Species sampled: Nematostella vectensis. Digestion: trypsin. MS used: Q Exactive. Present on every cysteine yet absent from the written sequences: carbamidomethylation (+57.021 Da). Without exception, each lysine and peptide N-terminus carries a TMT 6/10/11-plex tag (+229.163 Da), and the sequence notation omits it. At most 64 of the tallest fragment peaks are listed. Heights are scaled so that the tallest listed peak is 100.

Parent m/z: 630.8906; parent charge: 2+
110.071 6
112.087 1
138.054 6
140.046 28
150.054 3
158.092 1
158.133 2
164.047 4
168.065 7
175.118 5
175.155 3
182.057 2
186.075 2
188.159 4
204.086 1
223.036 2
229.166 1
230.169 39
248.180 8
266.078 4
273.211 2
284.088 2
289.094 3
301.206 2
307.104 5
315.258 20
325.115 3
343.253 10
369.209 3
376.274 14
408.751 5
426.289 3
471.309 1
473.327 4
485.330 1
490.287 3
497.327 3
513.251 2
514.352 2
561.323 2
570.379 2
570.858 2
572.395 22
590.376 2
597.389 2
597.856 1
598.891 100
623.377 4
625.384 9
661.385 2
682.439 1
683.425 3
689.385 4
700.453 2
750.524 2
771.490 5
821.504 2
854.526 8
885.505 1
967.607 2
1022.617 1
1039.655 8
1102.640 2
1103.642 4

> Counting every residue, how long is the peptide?
It contains 7 residues.

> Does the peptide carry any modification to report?
Yes, report oxidation on M2.

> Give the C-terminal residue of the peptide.
The residue is lysine (K).

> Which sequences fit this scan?
  IM[Oxidation]AQPVK 0.98

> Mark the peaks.
precursor-CH4SO^2 at 598.891; intact tag at 230.169; y3 at 572.395; a1 at 315.258; y1 at 376.274; b1 at 343.253; b4-CH4SO at 625.384; y6-CH4SO at 854.526; y5 at 771.490; b4 at 689.385; b2-CH4SO at 426.289; b3-CH4SO at 497.327; y4-NH3 at 683.425; b2 at 490.287; y4 at 700.453; b3 at 561.323; b6-CH4SO at 821.504; a4 at 661.385; y4-H2O at 682.439; b6 at 885.505

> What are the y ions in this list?
y1, y3, y4 and y5.

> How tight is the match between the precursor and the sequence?
m/z (calc) = 630.8911; error = -0.9 ppm.

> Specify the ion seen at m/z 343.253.
The ion b1 accounts for m/z 343.253: the first residue (I), charge 1+.

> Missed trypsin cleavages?
No, none.